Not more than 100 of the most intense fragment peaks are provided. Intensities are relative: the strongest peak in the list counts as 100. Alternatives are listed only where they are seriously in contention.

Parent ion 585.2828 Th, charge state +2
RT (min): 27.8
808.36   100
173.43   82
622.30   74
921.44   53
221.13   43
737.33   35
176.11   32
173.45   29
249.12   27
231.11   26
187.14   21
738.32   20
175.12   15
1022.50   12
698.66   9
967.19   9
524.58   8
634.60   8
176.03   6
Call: FTIADGNFER
Reliability: confident, 99%
PTMs: none; Precursor error: -0.2 ppm; Intensity explained: 55%; Backbone bonds with an ion: 4 of 9; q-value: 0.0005; From protein: PhoH-like protein (CD630_24411, Q182C7); Precursor neutral mass: 1168.551 Da; Order not shown by the fragments: F1-T2, A4-D5, G6-E9
Fragment annotation: 175.12 y1 | 622.30 y5 | 808.36 y7 | 921.44 y8 | 249.12 b2 | 231.11 b2-H2O | 221.13 a2

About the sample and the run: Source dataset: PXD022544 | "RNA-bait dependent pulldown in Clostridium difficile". Species of origin: Clostridioides difficile 630. RNA-binding proteins of Clostridium difficile strain 630 were captured from cell lysate with biotinylated bait RNAs on streptavidin beads and identified by mass spectrometry. Conditions of this sample: strain: 630; material: cell lysate; extract: RNA-bait pull-down eluate (streptavidin beads). Proteins were subjected to digestion with trypsin. How were the spectra acquired? On Orbitrap Fusion, using HCD.